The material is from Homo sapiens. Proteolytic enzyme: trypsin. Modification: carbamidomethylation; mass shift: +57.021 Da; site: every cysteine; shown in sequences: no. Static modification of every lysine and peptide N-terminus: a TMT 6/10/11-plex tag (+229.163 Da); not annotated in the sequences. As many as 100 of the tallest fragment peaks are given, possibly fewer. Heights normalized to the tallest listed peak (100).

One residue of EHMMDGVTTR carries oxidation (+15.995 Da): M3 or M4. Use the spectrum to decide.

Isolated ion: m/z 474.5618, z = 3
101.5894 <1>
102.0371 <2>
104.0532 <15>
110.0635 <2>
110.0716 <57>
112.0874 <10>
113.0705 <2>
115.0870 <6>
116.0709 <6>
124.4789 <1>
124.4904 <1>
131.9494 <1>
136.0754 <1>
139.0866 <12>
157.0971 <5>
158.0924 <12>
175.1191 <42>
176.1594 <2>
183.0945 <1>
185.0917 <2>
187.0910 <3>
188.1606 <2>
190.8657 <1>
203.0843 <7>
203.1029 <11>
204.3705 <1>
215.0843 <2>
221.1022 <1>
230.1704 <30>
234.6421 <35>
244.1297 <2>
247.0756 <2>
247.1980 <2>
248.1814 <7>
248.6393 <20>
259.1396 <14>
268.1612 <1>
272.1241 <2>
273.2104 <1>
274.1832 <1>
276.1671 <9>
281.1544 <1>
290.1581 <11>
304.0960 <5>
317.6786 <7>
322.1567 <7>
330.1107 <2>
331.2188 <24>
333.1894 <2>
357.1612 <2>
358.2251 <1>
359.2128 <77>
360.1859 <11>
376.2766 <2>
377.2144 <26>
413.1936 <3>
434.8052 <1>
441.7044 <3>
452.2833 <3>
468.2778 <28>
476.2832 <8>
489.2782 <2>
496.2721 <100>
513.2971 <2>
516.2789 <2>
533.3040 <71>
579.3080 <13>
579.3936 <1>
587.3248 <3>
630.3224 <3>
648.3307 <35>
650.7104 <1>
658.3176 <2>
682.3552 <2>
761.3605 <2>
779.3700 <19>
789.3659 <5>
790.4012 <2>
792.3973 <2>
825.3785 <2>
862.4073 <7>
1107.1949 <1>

The modification must be on M3, not on M4, to fit b3++ at 322.1567 and y7 at 779.3700. The site is M3: EHM[Oxidation]MDGVTTR.

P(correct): 99%
Ions assigned:
496.2721,b2
359.2128,b1
533.3040,y5
110.0716,imm. H
175.1191,y1
648.3307,y6
230.1704,tag ion
468.2778,a2
377.2144,y3
331.2188,a1
248.6393,b2++
779.3700,y7
104.0532,imm. M
259.1396,y2-NH3
579.3080,b3-CH4SO
158.0924,y1-NH3
360.1859,y3-NH3
203.1029,TT internal
112.0874,imm. R-NH3
276.1671,y2
476.2832,y4
322.1567,b3++
862.4073,y8-CH4SO
304.0960,MDG internal
157.0971,GV internal
630.3224,y6-H2O
761.3605,y7-H2O
185.0917,TT-H2O internal
272.1241,DGV internal
247.0756,MD internal
825.3785,b5-CH4SO
516.2789,y5-NH3